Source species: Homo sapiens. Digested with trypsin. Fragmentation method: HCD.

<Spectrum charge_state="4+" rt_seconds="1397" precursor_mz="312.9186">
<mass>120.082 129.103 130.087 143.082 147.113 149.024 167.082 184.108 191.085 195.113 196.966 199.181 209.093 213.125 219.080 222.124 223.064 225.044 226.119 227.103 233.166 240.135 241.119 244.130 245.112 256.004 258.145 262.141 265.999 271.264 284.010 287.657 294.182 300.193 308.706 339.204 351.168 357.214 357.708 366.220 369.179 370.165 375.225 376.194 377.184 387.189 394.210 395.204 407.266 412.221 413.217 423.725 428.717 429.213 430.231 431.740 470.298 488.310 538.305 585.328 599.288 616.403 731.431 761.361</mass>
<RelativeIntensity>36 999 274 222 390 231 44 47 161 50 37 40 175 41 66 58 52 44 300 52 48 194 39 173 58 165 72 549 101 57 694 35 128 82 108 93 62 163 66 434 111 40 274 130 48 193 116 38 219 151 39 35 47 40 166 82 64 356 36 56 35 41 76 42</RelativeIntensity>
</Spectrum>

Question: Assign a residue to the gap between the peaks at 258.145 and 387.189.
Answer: Observed 129.044, residue mass 129.043, matched to glutamate (E).

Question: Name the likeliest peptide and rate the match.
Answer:
- KEEMDKLLDK (99%)

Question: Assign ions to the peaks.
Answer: {"129.103": "y_1-H2O", "130.087": "y_1-NH3", "147.113": "y_1", "240.135": "b_2-H2O", "241.119": "b_2-NH3", "244.130": "y_2-H2O", "245.112": "y_2-NH3", "258.145": "b_2", "262.141": "y_2", "300.193": "y_5-NH3++", "308.706": "y_5++", "357.214": "y_3-H2O", "357.708": "y_6-NH3++", "366.220": "y_6++", "369.179": "b_3-H2O", "370.165": "b_3-NH3", "375.225": "y_3", "387.189": "b_3", "428.717": "b_7-H2O++", "429.213": "b_7-NH3++", "431.740": "y_7++", "470.298": "y_4-H2O", "488.310": "y_4", "616.403": "y_5", "731.431": "y_6"}

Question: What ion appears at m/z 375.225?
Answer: m/z 375.225 represents y_3, namely the last 3 residues (LDK), charge 1+.

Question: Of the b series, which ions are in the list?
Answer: b2 and b3.

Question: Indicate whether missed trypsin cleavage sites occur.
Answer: 2 missed: after K1 and K6.

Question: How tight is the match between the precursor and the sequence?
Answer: With a calculated m/z of 312.9181, the error comes to +1.7 ppm.